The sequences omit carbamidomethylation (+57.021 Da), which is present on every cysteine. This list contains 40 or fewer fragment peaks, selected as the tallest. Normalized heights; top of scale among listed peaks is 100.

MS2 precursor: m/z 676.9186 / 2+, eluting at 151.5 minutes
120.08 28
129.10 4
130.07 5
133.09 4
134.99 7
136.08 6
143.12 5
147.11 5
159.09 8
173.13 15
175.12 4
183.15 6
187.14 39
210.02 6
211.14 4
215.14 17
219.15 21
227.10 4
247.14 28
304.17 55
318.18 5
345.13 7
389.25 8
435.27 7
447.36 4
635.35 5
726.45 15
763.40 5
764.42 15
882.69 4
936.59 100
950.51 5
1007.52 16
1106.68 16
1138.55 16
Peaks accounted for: 175.12 y1, 726.45 y6, 936.59 y8, 1106.68 y10, 247.14 b2, 304.17 b3, 219.15 a2, 183.15 int LP-CO, 211.14 int LP, 318.18 int FGL, 120.08 immonium F
Peptide candidates:
  VFGLPLPLLVER - very likely, 90%
Mods: none; Theoretical neutral mass: 1351.8228 Da; Mass error: -0.1 ppm; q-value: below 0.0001; Neutral mass: 1351.823 Da

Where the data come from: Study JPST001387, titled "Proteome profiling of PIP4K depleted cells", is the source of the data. Species: Homo sapiens. Recorded for this sample: strain: U2OS; material: cells. The proteins underwent trypsin digestion. The spectra were recorded on Q Exactive.